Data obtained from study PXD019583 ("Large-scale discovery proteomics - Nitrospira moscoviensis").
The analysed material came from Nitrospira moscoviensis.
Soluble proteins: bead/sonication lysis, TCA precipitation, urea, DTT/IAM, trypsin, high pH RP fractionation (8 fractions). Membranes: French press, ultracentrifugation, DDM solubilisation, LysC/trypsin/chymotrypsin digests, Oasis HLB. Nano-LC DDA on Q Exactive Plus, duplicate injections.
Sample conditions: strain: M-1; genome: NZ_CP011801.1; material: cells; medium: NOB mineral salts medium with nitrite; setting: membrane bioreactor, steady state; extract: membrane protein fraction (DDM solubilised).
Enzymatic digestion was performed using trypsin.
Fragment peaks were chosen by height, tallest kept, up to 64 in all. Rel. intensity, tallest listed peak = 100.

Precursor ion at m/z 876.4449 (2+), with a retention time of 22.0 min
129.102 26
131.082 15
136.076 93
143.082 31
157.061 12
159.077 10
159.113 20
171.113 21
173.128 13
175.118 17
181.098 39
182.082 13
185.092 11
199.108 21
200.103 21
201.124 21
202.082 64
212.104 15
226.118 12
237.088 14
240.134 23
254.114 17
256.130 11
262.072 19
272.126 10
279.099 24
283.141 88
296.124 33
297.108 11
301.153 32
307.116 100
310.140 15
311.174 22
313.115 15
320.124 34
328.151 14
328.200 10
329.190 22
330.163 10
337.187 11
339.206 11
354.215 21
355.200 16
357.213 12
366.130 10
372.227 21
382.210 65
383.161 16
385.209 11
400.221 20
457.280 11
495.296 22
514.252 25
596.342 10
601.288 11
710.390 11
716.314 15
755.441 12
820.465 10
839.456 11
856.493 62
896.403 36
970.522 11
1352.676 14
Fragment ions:
  131.082 int(GT-CO)
  136.076 Y immonium
  143.082 b2
  159.077 int(GT)
  171.113 int(TP-CO)
  173.128 int(TV-CO)
  181.098 int(TP-H2O)
  182.082 y1
  185.092 int(PS)
  199.108 int(TP)
  200.103 b3
  201.124 int(TV)
  202.082 int(SN)
  254.114 int(PSS-H2O)
  272.126 int(PSS)
  279.099 y2-NH3
  283.141 b4-H2O
  296.124 y2
  301.153 b4
  366.130 y3-NH3
  372.227 a5
  382.210 b5-H2O
  383.161 y3
  385.209 int(PSSL)
  400.221 b5
  457.280 int(LNKT)
  495.296 b6-H2O
  514.252 int(PSSLE)
  601.288 int(PSSLES)
  755.441 b8
  856.493 b9
  896.403 y8
  1352.676 y12
Shortlist:
- AAGTVLNKTPSSLESNY (99%)
Modifications: none
Chemical formula: C75H122N20O28
Calculated mass: 1750.8737 Da
Error: +0.9 ppm
Explained intensity: 62%
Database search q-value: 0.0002
Neutral mass: 1750.875 Da